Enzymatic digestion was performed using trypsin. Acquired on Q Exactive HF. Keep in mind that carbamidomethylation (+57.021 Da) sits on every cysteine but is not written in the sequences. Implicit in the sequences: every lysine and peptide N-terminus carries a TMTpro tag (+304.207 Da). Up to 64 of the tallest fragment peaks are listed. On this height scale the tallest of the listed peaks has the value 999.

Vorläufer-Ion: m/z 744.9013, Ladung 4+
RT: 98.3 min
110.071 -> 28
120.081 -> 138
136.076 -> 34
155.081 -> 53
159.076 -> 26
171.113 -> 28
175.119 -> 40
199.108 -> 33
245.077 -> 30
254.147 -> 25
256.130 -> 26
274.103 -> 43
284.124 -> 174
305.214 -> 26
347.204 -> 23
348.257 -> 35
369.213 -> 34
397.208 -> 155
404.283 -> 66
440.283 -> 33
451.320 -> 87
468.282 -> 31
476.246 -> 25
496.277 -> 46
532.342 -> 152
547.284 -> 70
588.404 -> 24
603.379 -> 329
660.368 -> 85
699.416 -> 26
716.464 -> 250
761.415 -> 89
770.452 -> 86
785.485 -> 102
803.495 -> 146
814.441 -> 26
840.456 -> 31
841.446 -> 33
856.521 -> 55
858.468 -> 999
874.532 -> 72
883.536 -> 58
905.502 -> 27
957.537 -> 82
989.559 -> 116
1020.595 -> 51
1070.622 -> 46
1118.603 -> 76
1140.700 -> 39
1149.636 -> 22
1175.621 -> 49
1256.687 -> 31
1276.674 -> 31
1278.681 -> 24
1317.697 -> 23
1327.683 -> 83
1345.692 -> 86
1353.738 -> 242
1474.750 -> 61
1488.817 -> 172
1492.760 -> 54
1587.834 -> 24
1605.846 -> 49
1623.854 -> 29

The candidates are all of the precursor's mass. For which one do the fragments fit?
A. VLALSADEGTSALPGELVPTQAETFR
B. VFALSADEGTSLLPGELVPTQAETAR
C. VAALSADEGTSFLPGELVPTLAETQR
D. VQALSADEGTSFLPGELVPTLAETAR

Final answer: D, VQALSADEGTSFLPGELVPTLAETAR. Ion types: b and y; matched: 4 for A, 6 for B, 4 for C and 22 for D.

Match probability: 0.99
Labelled peaks: Imm-F (120.08); PG internal (155.08); SA internal (159.08); PT-CO internal (171.11); y(1) (175.12); PT internal (199.11); DE internal (245.08); SAD internal (274.10); PGE internal (284.12); tag ion (305.21); y(3) (347.20); LPGE internal (397.21); b(1) (404.28); y(4) (476.25); PGELV internal (496.28); b(2) (532.34); y(5) (547.28); b(3) (603.38); y(6) (660.37); b(4) (716.46); y(7) (761.42); b(5)-H2O (785.49); b(5) (803.50); y(8)-H2O (840.46); y(8)-NH3 (841.45); b(6)-H2O (856.52); y(8) (858.47); b(6) (874.53); y(9) (957.54); b(7) (989.56); y(10) (1070.62); b(8) (1118.60); b(9) (1175.62); y(12) (1256.69); b(10) (1276.67); b(11)-H2O (1345.69); y(13) (1353.74); b(12)-H2O (1492.76); b(13)-H2O (1605.85); b(13) (1623.85)